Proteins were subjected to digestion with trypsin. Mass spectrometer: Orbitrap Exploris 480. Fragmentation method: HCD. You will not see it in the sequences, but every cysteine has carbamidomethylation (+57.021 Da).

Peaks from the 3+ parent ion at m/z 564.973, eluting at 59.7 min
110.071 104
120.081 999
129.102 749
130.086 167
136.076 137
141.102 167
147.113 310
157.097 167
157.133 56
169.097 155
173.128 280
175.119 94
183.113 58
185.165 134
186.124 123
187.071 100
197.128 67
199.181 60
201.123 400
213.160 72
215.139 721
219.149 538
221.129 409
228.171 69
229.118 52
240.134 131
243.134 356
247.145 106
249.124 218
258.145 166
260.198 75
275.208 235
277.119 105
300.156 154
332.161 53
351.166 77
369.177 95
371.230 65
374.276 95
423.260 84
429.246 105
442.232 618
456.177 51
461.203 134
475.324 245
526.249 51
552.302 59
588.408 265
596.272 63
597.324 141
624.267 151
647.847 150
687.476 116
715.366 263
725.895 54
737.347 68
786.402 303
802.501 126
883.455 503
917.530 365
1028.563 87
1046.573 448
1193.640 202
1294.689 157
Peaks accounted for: 147.113 (y1), 275.208 (y2), 374.276 (y3), 475.324 (y4), 588.408 (y5), 687.476 (y6), 802.501 (y7), 917.530 (y8), 1046.573 (y9), 1193.640 (y10), 597.324 (y10++), 1294.689 (y11), 647.847 (y11++), 725.895 (y13++), 243.134 (b2), 300.156 (b3), 129.102 (y1-H2O), 130.086 (y1-NH3), 1028.563 (y9-H2O), 215.139 (a2), 157.097 (int GV), 173.128 (int VT-CO), 183.113 (int VT-H2O), 185.165 (int VL-CO), 187.071 (int EG), 201.123 (int VT), 213.160 (int VL), 221.129 (int TF-CO), 228.171 (int VK), 240.134 (int GVT-H2O), 249.124 (int TF), 258.145 (int GVT), 277.119 (int FE), 120.081 (imm(F))
Best match: LEGVTFEDDVLTVKK - confident
Chemical formula: C76H125N17O26
Calculated mass: 1691.8982 Da
Explained intensity: 65%
Bond coverage: 13 of 14
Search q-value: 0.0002
Order taken from the database: L1-E2